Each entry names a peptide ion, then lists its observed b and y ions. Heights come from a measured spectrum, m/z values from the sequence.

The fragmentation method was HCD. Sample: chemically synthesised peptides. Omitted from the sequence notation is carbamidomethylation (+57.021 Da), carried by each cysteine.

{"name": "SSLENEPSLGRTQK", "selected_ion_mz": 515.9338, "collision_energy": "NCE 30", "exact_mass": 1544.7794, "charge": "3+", "mz": [147.113,175.071,275.171,288.155,351.716,376.219,395.233,417.198,443.759,508.280,532.320,565.302,589.342,629.823,660.284,686.365,702.426,729.881,789.458,886.510,1015.553,1129.596], "ab": [8,31,1,4,1,2,3,2,94,13,2,64,21,100,1,67,10,12,18,91,5,4], "label": ["y1","b2","y2","b3","y6²⁺","y3","y7²⁺","b4","y8²⁺","y9²⁺","y4","y10²⁺","y5","y11²⁺","b6","y12²⁺","y6","y13²⁺","y7","y8","y9","y10"]}

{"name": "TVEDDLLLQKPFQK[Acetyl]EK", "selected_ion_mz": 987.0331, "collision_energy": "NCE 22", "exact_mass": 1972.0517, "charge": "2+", "mz": [560.220,673.304,707.427,764.940,786.388,818.441,886.975,899.472,946.536,1027.531,1074.594,1187.678,1300.762], "ab": [10,14,38,49,14,100,36,29,86,34,59,62,31], "label": ["b5","b6","y11²⁺","y12²⁺","b7","y6","y14²⁺","b8","y7","b9","y8","y9","y10"]}

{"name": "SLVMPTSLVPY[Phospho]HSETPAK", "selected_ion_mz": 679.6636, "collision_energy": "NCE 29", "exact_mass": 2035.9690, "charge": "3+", "mz": [147.113,201.123,300.192,315.203,416.250,431.232,555.237,604.771,629.333,632.325,661.313,704.829,755.353,803.879,869.400,918.934,1109.466,1208.535,1408.651], "ab": [6,67,69,11,6,8,24,9,11,2,12,8,7,69,24,7,100,16,2], "label": ["y1","b2","b3","y3","y4","b4","y9²⁺","y10²⁺","b6","y6","y11²⁺","y12²⁺","y13²⁺","y14²⁺","y15²⁺","y16²⁺","y9","y10","y12"]}

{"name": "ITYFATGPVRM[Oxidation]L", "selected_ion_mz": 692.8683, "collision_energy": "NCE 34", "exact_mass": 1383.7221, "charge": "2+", "mz": [132.102,215.139,279.137,378.202,395.218,435.238,525.271,596.308,627.321,631.360,688.381,789.429,860.466,1007.534,1106.599,1170.598,1271.645], "ab": [39,75,11,18,4,20,6,5,5,49,85,100,97,54,58,24,10], "label": ["y1","b2","y2","b3","y7²⁺","y3","b4","b5","b11²⁺","y5","y6","y7","y8","y9","b10","y10","y11"]}

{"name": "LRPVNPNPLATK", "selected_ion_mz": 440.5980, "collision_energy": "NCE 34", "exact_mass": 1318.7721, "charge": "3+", "mz": [147.113,248.160,265.171,270.192,290.682,319.198,322.192,339.208,370.719,396.230,432.282,466.314,529.334,580.357,643.377,677.409,740.430,791.452], "ab": [8,11,7,15,6,19,3,3,7,2,8,24,66,100,6,1,5,5], "label": ["y1","y2","y5²⁺","b2","b5²⁺","y3","y6²⁺","b6²⁺","y7²⁺","b7²⁺","y4","b4","y5","b5","y6","b6","y7","b7"]}

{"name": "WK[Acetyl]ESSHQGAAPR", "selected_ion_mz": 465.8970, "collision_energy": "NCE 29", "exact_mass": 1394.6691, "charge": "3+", "mz": [175.119,272.172,343.209,357.192,368.696,399.182,412.212,414.246,455.728,463.212,471.267,486.235,520.249,599.326,605.302,611.286,736.385,797.358,823.417,910.449,1039.492], "ab": [7,18,13,13,17,9,7,9,26,3,84,5,53,55,100,5,9,6,5,12,2], "label": ["y1","y2","y3","b2","y7²⁺","b6²⁺","y8²⁺","y4","y9²⁺","b7²⁺","y5","b3","y10²⁺","y6","y11²⁺","b11²⁺","y7","b6","y8","y9","y10"]}

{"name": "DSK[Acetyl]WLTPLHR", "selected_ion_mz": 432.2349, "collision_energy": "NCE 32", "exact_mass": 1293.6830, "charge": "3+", "mz": [175.119,203.066,261.661,280.129,312.178,373.172,425.262,522.315,559.251,623.362,672.335,736.446,922.526], "ab": [22,4,33,1,23,32,20,100,11,26,5,15,4], "label": ["y1","b2","y4²⁺","b4²⁺","y2","b3","y3","y4","b4","y5","b5","y6","y7"]}

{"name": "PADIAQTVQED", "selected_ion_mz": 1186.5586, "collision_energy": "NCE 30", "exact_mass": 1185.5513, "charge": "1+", "mz": [134.045,169.097,284.124,391.146,397.208,468.245,591.262,596.304,697.352,719.321,796.420,924.479,1053.521], "ab": [4,9,100,12,58,57,4,50,32,8,13,10,7], "label": ["y1","b2","b3","y3","b4","b5","y5","b6","b7","y6","b8","b9","b10"]}

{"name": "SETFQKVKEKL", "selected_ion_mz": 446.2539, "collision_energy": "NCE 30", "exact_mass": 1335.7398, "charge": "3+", "mz": [132.102,217.082,260.197,318.130,372.753,389.239,436.782,510.316,517.334,539.282,560.840,603.330,616.403,625.361,744.498,820.420,872.556,1077.557], "ab": [38,70,49,5,3,7,10,32,15,9,100,13,12,17,14,2,8,3], "label": ["y1","b2","y2","b3","y6²⁺","y3","y7²⁺","y8²⁺","y4","b9²⁺","y9²⁺","b10²⁺","y5","y10²⁺","y6","b7","y7","b9"]}

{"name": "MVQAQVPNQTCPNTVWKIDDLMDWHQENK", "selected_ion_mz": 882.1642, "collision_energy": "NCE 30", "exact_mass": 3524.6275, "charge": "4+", "mz": [147.113,231.116,261.156,328.162,359.175,390.198,430.212,518.257,558.270,655.316,657.339,754.392,757.028,772.346,836.393,841.395,929.433,956.422,957.106,990.129,1087.463,1135.039,1200.547,1215.054,1265.578,1430.600,1435.155,1436.167], "ab": [15,42,32,56,100,8,56,31,63,39,73,8,10,12,24,58,25,31,78,10,25,68,15,20,24,24,10,37], "label": ["y1","b2","y2","y5²⁺","b3","y3","b4","y4","b5","y5","b6","b7","y18³⁺","y12²⁺","y13²⁺","y6","y14²⁺","y7","y23³⁺","y24³⁺","y8","y18²⁺","y9","y19²⁺","y20²⁺","y11","y23²⁺","b24²⁺"]}

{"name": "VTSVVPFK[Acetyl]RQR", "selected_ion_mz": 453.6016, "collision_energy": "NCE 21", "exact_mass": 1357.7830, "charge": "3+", "mz": [201.123,437.256,486.791,536.325,579.841,630.365], "ab": [11,6,7,8,100,39], "label": ["b2","y6²⁺","y7²⁺","y8²⁺","y9²⁺","y10²⁺"]}

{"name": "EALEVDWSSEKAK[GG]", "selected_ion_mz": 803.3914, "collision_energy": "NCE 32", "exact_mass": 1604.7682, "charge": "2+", "mz": [201.087,314.171,443.214,460.288,589.330,676.362,763.394,949.474,1017.452,1064.501,1163.569,1292.612,1405.696], "ab": [49,33,26,23,9,29,64,59,7,100,57,32,8], "label": ["b2","b3","b4","y3","y4","y5","y6","y7","b9","y8","y9","y10","y11"]}

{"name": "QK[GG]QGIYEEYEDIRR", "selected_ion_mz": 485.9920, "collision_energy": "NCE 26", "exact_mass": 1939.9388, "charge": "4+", "mz": [175.119,222.656,335.188,344.690,371.204,424.867,426.222,444.304,481.241,490.743,499.262,555.265,636.796,669.368,693.338,721.849], "ab": [2,9,2,2,1,12,12,2,1,26,1,50,100,7,2,4], "label": ["y1","y3²⁺","b5²⁺","y5²⁺","b2","y9³⁺","y6²⁺","y3","b7²⁺","y7²⁺","b3","y8²⁺","y9²⁺","b5","y10²⁺","y11²⁺"]}

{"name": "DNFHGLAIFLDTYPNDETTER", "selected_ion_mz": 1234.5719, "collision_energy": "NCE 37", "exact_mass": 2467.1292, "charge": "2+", "mz": [175.119,230.077,304.162,377.146,405.209,506.257,514.204,571.226,635.299,684.310,750.326,755.347,868.431,961.422,1015.500,1046.503,1124.485,1225.533,1340.560,1453.644,1600.713,1713.797,1784.834,1954.939], "ab": [43,39,9,10,6,25,41,100,71,65,7,77,20,58,14,5,13,61,22,17,28,16,7,10], "label": ["y1","b2","y2","b3","y3","y4","b4","b5","y5","b6","y6","b7","b8","y8","b9","y18²⁺","y9","y10","y11","y12","y13","y14","y15","y17"]}